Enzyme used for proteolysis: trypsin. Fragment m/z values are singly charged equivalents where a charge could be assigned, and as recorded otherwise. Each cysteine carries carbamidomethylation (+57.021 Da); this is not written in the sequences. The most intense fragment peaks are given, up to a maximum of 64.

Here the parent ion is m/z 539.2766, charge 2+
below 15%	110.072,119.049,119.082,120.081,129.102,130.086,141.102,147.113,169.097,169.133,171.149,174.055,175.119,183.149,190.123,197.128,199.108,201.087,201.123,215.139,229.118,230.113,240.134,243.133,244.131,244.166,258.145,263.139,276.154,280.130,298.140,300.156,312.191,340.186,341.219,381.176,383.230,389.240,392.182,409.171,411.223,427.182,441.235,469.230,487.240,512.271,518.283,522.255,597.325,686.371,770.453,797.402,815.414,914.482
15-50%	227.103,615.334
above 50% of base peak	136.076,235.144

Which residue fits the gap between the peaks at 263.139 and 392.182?
Here the gap is 129.043, a match for glutamate (E) with its residue mass of 129.043.

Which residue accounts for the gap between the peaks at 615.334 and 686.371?
The step is 71.037; alanine (A) has residue mass 71.037 and matches it.

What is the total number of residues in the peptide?
9 residues long.

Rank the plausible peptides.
{"YVEAPEIEK": 0.99}

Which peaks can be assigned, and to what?
immonium Y	136.076
a2	235.144
y5	615.334
internal PE	227.103
y7	815.414
b2	263.139
internal PEI	340.186
y3	389.240
y6	686.371
y1-H2O	129.102
internal PEIE	469.230
y1	147.113
y7-H2O	797.402
y2	276.154
y2-H2O	258.145
internal EAP	298.140
internal EAPE	427.182
y1-NH3	130.086
internal PE-CO	199.108
internal EAP-H2O	280.130
internal VE	229.118
y8	914.482
internal VE-CO	201.123
internal EI	243.133
internal EI-CO	215.139
internal AP	169.097
y4	518.283
b3	392.182
internal EA	201.087
y5-H2O	597.325
internal APEI	411.223
internal AP-CO	141.102
internal VEA	300.156

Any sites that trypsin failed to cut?
No missed cleavages.